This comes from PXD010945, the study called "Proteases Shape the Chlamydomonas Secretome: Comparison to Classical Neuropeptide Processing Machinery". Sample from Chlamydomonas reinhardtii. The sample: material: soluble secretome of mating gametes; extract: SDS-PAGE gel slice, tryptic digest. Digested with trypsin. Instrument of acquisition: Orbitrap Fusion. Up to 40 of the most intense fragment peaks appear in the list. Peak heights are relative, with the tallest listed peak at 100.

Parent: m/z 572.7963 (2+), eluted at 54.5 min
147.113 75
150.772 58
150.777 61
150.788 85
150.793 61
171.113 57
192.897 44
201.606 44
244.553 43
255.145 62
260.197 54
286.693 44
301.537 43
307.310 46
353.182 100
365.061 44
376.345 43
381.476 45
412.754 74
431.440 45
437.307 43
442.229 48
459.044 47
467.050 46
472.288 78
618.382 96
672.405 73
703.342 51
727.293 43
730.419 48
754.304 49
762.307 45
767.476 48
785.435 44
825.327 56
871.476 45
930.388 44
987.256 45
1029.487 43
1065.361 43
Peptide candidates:
1. [-17.0265]-QTADQSSAILK [90%]
PTMs: cyclisation to pyroglutamate on the N-terminus
Formula: C48H81N13O19
Theoretical neutral mass: 1143.5772 Da
Precursor mass error: +0.8 ppm
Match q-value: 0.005
Order not fixed by the main ion series: Q1-Q5, S6-I9
What each peak is:
- y1, 147.113
- y2, 260.197
- y6, 618.382
- b8-18, 754.304